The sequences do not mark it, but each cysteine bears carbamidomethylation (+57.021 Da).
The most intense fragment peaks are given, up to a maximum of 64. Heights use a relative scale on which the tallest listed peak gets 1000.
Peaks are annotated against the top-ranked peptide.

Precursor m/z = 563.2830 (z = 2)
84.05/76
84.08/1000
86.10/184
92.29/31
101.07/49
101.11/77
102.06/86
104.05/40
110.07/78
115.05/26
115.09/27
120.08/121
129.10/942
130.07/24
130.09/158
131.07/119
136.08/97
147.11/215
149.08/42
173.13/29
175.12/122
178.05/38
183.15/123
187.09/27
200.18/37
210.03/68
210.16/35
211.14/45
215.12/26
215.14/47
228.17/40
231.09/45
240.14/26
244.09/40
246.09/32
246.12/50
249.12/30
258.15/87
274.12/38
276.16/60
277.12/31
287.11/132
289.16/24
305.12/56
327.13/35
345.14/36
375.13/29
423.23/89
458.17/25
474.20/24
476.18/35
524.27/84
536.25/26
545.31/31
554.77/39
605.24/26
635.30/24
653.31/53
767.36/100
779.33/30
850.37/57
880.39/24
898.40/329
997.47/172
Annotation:
m/z 147.11: y1 +K
m/z 276.16: y2 +E
m/z 423.23: y3 +F
m/z 524.27: y4 +T
m/z 653.31: y5 +E
m/z 767.36: y6 +N
m/z 898.40: y7 +M
m/z 997.47: y8 +V
m/z 228.17: b2 +KV
m/z 129.10: y1-H2O
m/z 130.09: y1-NH3
m/z 258.15: y2-H2O
m/z 635.30: y5-H2O
m/z 880.39: y7-H2O
m/z 210.16: b2-H2O
m/z 211.14: b2-NH3
m/z 101.11: a1
m/z 200.18: a2
m/z 554.77: parent-NH3++
m/z 327.13: NET-H2O internal
m/z 345.14: NET internal
m/z 375.13: MNE internal
m/z 474.20: VMNE internal
m/z 476.18: MNET internal
m/z 84.05: imm E-H2O
m/z 84.08: imm K-NH3
m/z 102.06: imm E
m/z 104.05: imm M
m/z 120.08: imm F
Proposed peptide: KVMNETFEK
Match confidence: confident, 99%
Modifications: none; Molecular formula: C49H80N12O16S; Theoretical neutral mass: 1124.5536 Da; Error: -1.9 ppm; Matched intensity: 69%; Backbone bonds with an ion: 8 of 8; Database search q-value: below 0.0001; Measured neutral mass: 1124.551 Da

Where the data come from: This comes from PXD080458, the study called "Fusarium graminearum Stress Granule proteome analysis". The sample was obtained from Fusarium graminearum. Conditions of this sample: extract: stress granule-enriched fraction. For digestion, trypsin was used. Acquisition instrument: Q Exactive.